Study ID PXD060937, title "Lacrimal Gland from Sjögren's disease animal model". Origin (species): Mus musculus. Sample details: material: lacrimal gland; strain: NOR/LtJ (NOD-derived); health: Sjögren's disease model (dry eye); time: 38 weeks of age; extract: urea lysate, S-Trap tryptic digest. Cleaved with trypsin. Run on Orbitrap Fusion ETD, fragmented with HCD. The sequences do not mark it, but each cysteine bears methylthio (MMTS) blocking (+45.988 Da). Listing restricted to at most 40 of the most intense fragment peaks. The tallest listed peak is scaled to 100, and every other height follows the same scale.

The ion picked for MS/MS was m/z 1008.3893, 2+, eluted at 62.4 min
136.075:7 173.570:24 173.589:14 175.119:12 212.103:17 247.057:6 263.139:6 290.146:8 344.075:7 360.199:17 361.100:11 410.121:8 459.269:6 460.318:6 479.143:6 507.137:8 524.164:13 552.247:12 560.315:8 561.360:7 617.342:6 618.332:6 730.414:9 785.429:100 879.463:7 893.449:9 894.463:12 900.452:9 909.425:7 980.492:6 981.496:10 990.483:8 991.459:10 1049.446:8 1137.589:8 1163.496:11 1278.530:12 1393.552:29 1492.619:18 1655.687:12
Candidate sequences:
* NPCYVDDNCDPQTVANR (confidence 0.99)
PTMs: only the fixed ones
Molecular formula: C79H122N24O30S4
Precursor error: -0.1 ppm
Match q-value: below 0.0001
Observed mass: 2014.764 Da
Fragment ions:
136.075 7 imm. Y
173.570 24 n/a
173.589 14 n/a
175.119 12 y1+
212.103 17 b2+
247.057 6 internal-PC
263.139 6 internal-YV
290.146 8 n/a
344.075 7 b3-NH3+
360.199 17 y3+
361.100 11 b3+
410.121 8 internal-PCY
459.269 6 y4+
460.318 6 n/a
479.143 6 n/a
507.137 8 b4-NH3+
524.164 13 b4+
552.247 12 n/a
560.315 8 y5+
561.360 7 n/a
617.342 6 n/a
618.332 6 n/a
730.414 9 n/a
785.429 100 y7+
879.463 7 n/a
893.449 9 n/a
894.463 12 n/a
900.452 9 y8+
909.425 7 n/a
980.492 6 n/a
981.496 10 n/a
990.483 8 n/a
991.459 10 n/a
1049.446 8 y9+
1137.589 8 n/a
1163.496 11 y10+
1278.530 12 y11+
1393.552 29 y12+
1492.619 18 y13+
1655.687 12 y14+